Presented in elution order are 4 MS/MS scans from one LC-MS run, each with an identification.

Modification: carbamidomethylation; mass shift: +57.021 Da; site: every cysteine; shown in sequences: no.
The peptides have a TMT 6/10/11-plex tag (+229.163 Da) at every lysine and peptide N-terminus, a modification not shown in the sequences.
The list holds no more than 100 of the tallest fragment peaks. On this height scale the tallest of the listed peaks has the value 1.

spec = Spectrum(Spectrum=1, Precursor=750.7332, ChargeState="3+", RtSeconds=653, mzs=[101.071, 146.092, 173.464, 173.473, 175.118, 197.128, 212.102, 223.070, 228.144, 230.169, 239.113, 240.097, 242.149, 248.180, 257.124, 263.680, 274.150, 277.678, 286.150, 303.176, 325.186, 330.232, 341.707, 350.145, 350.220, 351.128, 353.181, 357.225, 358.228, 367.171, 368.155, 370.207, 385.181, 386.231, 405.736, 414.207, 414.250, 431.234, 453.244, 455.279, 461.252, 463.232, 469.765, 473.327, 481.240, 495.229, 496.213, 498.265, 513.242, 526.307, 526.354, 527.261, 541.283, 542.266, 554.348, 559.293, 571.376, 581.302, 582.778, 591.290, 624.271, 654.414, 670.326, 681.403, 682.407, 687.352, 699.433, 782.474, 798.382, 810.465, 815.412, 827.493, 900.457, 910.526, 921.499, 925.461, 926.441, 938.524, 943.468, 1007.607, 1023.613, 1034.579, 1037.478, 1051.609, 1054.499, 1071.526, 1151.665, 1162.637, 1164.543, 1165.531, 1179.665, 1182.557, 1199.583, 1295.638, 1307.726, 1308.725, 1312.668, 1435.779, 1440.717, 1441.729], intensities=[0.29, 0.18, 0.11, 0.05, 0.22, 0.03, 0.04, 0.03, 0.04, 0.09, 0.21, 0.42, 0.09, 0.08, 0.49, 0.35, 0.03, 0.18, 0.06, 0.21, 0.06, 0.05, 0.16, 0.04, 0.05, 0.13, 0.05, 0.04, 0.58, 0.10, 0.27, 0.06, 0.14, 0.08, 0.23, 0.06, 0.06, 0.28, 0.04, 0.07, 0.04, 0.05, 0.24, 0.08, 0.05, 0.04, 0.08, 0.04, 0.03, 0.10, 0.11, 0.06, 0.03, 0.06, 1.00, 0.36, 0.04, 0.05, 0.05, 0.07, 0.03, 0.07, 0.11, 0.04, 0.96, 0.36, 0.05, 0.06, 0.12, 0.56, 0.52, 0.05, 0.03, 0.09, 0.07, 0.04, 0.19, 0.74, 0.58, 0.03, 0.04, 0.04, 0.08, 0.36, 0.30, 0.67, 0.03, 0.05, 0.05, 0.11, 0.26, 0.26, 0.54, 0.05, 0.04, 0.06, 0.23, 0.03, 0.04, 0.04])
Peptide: QPVQQQLQQQQQQQQR
Assignment confidence: 99%
PTMs: only the fixed ones | Chemical formula: C90[13C]4H157N32[15N]O31 | Calculated monoisotopic mass: 2249.1828 Da | Error: -2.2 ppm | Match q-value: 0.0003 | Source protein: Putative phosphoinositide binding protein (CTHT_0036770, G0S7L6) | Protein positions: 250-265 | Residues whose order the peaks leave open: none
Annotation: 175.118 -> y1; 303.176 -> y2; 431.234 -> y3; 559.293 -> y4; 687.352 -> y5; 815.412 -> y6; 943.468 -> y7; 1071.526 -> y8; 1199.583 -> y9; 1312.668 -> y10; 1440.717 -> y11; 358.228 -> b1; 455.279 -> b2; 554.348 -> b3; 682.407 -> b4; 810.465 -> b5; 938.524 -> b6; 1051.609 -> b7; 1179.665 -> b8; 1307.726 -> b9; 1435.779 -> b10; 286.150 -> y2-NH3; 414.207 -> y3-NH3; 541.283 -> y4-H2O; 542.266 -> y4-NH3; 670.326 -> y5-NH3; 798.382 -> y6-NH3; 926.441 -> y7-NH3; 1054.499 -> y8-NH3; 1182.557 -> y9-NH3; 1295.638 -> y10-NH3; 921.499 -> b6-NH3; 1034.579 -> b7-NH3; 1162.637 -> b8-NH3; 330.232 -> a1; 526.354 -> a3; 654.414 -> a4; 782.474 -> a5; 910.526 -> a6; 1023.613 -> a7; 1151.665 -> a8; 197.128 -> PV internal; 242.149 -> QL internal; 257.124 -> QQ internal; 325.186 -> PVQ internal; 370.207 -> QQL internal; 385.181 -> QQQ internal; 453.244 -> PVQQ internal; 498.265 -> QQQL internal; 513.242 -> QQQQ internal; 581.302 -> PVQQQ internal; 101.071 -> Q immonium; 230.169 -> cleaved tag; 1308.725 -> b9 13C; 1441.729 -> y11 13C

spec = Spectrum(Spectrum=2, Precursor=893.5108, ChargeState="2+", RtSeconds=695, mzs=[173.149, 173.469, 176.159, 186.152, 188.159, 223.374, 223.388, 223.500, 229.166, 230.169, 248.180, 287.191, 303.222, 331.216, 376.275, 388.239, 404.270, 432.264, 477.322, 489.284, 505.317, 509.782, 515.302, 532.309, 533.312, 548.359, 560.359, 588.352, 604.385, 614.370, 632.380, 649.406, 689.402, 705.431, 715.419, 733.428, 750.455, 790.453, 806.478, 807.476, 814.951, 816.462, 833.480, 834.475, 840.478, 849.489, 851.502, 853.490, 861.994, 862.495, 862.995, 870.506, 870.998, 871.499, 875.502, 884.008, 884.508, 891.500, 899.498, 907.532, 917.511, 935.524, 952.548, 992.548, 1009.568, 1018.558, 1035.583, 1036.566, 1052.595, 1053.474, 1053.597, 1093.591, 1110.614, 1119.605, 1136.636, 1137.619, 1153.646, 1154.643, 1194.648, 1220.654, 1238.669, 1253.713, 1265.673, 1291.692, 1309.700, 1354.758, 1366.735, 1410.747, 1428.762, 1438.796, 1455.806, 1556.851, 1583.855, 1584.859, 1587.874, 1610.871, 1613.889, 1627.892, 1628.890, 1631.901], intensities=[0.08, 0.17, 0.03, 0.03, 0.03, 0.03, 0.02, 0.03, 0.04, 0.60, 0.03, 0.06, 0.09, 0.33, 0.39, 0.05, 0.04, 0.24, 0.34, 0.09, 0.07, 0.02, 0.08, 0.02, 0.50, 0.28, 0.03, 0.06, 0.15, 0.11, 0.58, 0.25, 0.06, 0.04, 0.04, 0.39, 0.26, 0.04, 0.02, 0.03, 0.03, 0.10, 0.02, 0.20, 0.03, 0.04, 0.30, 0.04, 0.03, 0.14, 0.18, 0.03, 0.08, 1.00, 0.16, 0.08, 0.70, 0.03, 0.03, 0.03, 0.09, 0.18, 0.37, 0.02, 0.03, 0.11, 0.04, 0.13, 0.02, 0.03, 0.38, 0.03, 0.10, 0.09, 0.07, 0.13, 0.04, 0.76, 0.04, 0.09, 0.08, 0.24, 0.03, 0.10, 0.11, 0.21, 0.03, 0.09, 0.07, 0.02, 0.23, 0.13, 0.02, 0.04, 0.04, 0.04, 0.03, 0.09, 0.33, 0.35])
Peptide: TTTVTTTTTTATK
Assignment confidence: 99%
PTMs: only the fixed ones | Chemical formula: C70[13C]8H138N16[15N]2O28 | Calculated monoisotopic mass: 1785.0137 Da | Error: -3.7 ppm | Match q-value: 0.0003 | Source protein: Actin cytoskeleton-regulatory complex protein PAN1 (CTHT_0023240, G0S4R3) | Protein positions: 149-161 | Residues whose order the peaks leave open: none
Annotation: 376.275 -> y1; 477.322 -> y2; 548.359 -> y3; 649.406 -> y4; 750.455 -> y5; 851.502 -> y6; 952.548 -> y7; 1053.597 -> y8; 1154.643 -> y9; 1253.713 -> y10; 1354.758 -> y11; 1455.806 -> y12; 331.216 -> b1; 432.264 -> b2; 533.312 -> b3; 632.380 -> b4; 733.428 -> b5; 834.475 -> b6; 935.524 -> b7; 1036.566 -> b8; 1137.619 -> b9; 1238.669 -> b10; 1309.700 -> b11; 1410.747 -> b12; 1035.583 -> y8-H2O; 1136.636 -> y9-H2O; 515.302 -> b3-H2O; 614.370 -> b4-H2O; 715.419 -> b5-H2O; 816.462 -> b6-H2O; 917.511 -> b7-H2O; 1018.558 -> b8-H2O; 1119.605 -> b9-H2O; 1220.654 -> b10-H2O; 1291.692 -> b11-H2O; 303.222 -> a1; 404.270 -> a2; 505.317 -> a3; 604.385 -> a4; 705.431 -> a5; 806.478 -> a6; 907.532 -> a7; 884.508 -> prec-H2O++; 230.169 -> cleaved tag

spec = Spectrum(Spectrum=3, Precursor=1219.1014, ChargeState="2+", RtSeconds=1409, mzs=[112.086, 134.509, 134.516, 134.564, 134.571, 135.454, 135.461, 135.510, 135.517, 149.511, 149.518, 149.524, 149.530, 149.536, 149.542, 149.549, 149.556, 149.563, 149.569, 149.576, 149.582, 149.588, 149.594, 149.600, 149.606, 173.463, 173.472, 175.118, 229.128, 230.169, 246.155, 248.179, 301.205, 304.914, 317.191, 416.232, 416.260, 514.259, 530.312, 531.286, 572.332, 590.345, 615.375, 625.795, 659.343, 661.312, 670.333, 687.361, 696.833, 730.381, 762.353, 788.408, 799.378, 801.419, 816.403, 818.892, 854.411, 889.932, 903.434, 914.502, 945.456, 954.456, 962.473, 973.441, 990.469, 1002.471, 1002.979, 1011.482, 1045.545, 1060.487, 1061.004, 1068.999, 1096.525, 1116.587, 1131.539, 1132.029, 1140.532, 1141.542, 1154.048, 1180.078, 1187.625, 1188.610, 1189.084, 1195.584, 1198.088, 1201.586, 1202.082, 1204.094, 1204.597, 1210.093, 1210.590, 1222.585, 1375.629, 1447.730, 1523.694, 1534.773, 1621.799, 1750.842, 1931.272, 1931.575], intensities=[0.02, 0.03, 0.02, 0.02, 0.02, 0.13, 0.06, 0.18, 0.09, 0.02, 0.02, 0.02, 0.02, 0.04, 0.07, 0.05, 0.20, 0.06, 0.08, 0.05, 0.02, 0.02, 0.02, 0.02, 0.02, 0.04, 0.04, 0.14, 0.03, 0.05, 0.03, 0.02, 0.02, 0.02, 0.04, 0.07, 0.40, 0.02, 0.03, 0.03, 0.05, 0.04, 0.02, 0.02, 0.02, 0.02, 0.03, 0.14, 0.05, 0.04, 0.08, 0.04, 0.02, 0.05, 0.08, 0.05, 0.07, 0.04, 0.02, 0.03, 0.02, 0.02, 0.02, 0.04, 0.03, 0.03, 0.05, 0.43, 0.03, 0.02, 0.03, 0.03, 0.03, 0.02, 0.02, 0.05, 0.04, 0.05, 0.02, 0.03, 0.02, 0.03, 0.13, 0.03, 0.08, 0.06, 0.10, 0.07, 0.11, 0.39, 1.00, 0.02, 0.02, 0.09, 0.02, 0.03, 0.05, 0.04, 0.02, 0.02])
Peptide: ADRDESSPYAAMLAAQDVAAR
Assignment confidence: 99%
PTMs: only the fixed ones | Chemical formula: C99[13C]4H166N29[15N]O36S | Calculated monoisotopic mass: 2436.1906 Da | Error: -1.0 ppm | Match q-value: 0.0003 | Source protein: 40S ribosomal protein S14-like protein (CTHT_0071230, G0SFL1) | Protein positions: 63-83 | Residues whose order the peaks leave open: P8-Y9
Annotation: 175.118 -> y1; 246.155 -> y2; 317.191 -> y3; 416.260 -> y4; 531.286 -> y5; 659.343 -> y6; 730.381 -> y7; 801.419 -> y8; 914.502 -> y9; 1045.545 -> y10; 1116.587 -> y11; 1187.625 -> y12; 1447.730 -> y14; 1534.773 -> y15; 1621.799 -> y16; 1750.842 -> y17; 1068.999 -> y20++; 301.205 -> b1; 416.232 -> b2; 572.332 -> b3; 687.361 -> b4; 816.403 -> b5; 903.434 -> b6; 990.469 -> b7; 661.312 -> b10++; 696.833 -> b11++; 1523.694 -> b12; 762.353 -> b12++; 818.892 -> b13++; 854.411 -> b14++; 889.932 -> b15++; 1011.482 -> b17++; 1061.004 -> b18++; 1096.525 -> b19++; 229.128 -> y2-NH3; 514.259 -> y5-NH3; 1060.487 -> y20-NH3++; 670.333 -> b4-NH3; 799.378 -> b5-NH3; 973.441 -> b7-NH3; 1375.629 -> b11-NH3; 1002.471 -> b17-H2O++; 788.408 -> a5; 962.473 -> a7; 1210.093 -> prec-H2O++; 1210.590 -> prec-NH3++; 112.086 -> R-NH3 immonium; 230.169 -> cleaved tag; 1002.979 -> b17-H2O++ 13C

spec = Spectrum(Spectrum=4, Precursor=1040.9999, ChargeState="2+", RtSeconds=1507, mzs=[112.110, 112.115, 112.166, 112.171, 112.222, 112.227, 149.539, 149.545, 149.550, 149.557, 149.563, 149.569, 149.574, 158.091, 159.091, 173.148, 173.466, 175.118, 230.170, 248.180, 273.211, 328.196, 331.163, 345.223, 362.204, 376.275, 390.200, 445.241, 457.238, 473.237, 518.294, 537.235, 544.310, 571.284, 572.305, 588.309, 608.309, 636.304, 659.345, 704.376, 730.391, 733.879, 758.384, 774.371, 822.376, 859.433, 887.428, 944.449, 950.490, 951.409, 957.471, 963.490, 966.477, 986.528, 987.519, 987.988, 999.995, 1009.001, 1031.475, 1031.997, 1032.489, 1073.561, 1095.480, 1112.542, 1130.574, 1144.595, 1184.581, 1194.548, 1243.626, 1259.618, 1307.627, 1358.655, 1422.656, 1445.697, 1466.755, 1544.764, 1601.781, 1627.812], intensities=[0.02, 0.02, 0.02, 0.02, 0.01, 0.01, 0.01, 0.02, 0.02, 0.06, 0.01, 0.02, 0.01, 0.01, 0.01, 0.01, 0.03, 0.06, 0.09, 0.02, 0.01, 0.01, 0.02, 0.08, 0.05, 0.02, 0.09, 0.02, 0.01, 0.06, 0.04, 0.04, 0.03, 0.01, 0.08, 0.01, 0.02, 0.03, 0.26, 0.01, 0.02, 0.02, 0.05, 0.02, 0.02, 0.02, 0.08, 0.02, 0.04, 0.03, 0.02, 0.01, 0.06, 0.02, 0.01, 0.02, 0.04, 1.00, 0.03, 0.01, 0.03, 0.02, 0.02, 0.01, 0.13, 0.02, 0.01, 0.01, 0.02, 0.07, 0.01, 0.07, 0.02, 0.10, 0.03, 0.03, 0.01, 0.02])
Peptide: CM(+15.99)VWEGSVLDANEGIR
Assignment confidence: 99%
PTMs: oxidation on M2 | Chemical formula: C85[13C]4H142N23[15N]O29S2 | Calculated monoisotopic mass: 2079.9921 Da | Error: -3.3 ppm | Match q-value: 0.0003 | Source protein: Citrate synthase (CTHT_0010810, G0S0Q0) | Protein positions: 80-95 | Residues whose order the peaks leave open: N12-E13, G14-I15
Annotation: 175.118 -> y1; 345.223 -> y3; 588.309 -> y5; 659.345 -> y6; 774.371 -> y7; 986.528 -> y9; 1073.561 -> y10; 1130.574 -> y11; 1259.618 -> y12; 1445.697 -> y13; 1544.764 -> y14; 390.200 -> b1; 537.235 -> b2; 636.304 -> b3; 822.376 -> b4; 1095.480 -> b7; 1194.548 -> b8; 1307.627 -> b9; 1422.656 -> b10; 158.091 -> y1-NH3; 328.196 -> y3-NH3; 457.238 -> y4-NH3; 571.284 -> y5-NH3; 1627.812 -> y15-CH4SO; 473.237 -> b2-CH4SO; 572.305 -> b3-CH4SO; 758.384 -> b4-CH4SO; 887.428 -> b5-CH4SO; 944.449 -> b6-CH4SO; 1031.475 -> b7-CH4SO; 1243.626 -> b9-CH4SO; 1358.655 -> b10-CH4SO; 362.204 -> a1; 608.309 -> a3; 1009.001 -> prec-CH4SO++; 1031.997 -> prec-H2O++; 1032.489 -> prec-NH3++; 159.091 -> W immonium; 230.170 -> cleaved tag

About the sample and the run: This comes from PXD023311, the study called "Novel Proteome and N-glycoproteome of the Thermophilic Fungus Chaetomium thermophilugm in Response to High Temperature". Sample source (organism): Thermochaetoides thermophila. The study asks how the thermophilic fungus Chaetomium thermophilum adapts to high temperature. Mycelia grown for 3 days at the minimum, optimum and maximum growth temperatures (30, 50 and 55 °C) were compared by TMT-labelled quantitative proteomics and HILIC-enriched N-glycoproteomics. Sample details: strain: CGMCC 3.17990; material: mycelium; medium: CCM medium; time: 3 days growth; temperature: 30, 50 and 55 °C mixed in one TMT set; fraction: 11. Protein cleavage by trypsin. Acquisition: HCD on Q Exactive Plus.